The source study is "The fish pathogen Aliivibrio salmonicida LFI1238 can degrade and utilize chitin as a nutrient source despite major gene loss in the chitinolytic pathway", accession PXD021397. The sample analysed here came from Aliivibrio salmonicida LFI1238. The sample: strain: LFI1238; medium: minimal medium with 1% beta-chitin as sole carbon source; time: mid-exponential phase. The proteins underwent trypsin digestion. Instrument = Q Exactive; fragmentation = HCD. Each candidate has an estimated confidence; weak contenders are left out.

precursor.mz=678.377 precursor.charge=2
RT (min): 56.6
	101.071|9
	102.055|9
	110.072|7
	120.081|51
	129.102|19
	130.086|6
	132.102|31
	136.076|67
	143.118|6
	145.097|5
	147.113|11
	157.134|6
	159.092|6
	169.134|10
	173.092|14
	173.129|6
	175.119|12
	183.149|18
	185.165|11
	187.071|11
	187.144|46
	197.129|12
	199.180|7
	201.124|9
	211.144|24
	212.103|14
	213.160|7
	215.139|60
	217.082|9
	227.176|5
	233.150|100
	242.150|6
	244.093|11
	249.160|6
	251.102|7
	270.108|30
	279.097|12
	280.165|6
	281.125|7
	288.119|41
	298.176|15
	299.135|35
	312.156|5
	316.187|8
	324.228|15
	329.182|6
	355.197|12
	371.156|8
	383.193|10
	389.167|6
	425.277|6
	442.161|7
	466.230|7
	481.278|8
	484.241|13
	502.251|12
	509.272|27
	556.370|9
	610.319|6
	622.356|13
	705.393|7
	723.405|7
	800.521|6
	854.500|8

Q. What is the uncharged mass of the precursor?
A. That works out to 1354.739 Da: (m/z − 1.00728) × 2.

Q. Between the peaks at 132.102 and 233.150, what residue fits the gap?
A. With a residue mass of 101.048, threonine (T) matches the gap of 101.048.

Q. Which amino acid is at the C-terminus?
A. L/I = leucine or isoleucine.

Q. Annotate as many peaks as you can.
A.
132.102: y1
187.071: b2
215.139: y2-H2O
233.150: y2
270.108: b3-H2O
280.165: internal SPI-H2O
281.125: internal PNS-H2O
288.119: b3
298.176: internal SPI
299.135: internal PNS
316.187: internal TLT
324.228: internal PII
383.193: b4-H2O
425.277: internal PIIT
484.241: b5-H2O
502.251: b5
509.272: internal PNSPI
556.370: y5
622.356: internal PNSPII
854.500: y8

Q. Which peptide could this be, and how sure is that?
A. ADTLTPNSPIITL (99%)

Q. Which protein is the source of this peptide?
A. Exported protein (VSAL_I0428, B6ELQ0), residues 201 to 213.

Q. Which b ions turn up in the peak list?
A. b2, b3 and b5.